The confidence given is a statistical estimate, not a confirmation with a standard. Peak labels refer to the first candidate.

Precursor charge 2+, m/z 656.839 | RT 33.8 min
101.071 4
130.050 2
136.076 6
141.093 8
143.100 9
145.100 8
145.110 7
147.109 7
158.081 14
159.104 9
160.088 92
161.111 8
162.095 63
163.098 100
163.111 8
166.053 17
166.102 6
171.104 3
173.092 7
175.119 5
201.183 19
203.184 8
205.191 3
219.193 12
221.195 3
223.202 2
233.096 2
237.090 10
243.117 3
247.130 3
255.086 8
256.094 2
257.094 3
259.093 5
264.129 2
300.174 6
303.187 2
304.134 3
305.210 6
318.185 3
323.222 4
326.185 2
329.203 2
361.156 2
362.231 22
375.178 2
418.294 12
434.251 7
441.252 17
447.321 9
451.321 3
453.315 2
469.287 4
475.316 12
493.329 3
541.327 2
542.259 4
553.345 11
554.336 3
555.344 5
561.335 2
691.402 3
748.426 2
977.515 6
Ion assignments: 166.053 (y1 +M[+15.9949]) | 237.090 (y2 +A) | 418.294 (b1 +[+304.2054]-I) | 475.316 (b2 +G) | 691.402 (b4 +TD) | 748.426 (b5 +G) | 977.515 (b7 +TQ) | 173.092 (y2-CH4SO) | 447.321 (a2) | 101.071 (imm. Q)
Call: [+304.2054]-IGTDGTQVAM[+15.9949] (likely, 75%) or something else (unlikely, 25%)

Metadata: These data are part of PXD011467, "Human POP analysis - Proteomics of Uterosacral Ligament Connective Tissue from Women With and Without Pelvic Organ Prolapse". Species of origin: Homo sapiens. Recorded for this sample: material: uterosacral ligament connective tissue. Peptides were produced with trypsin as the protease. Instrument | Q Exactive.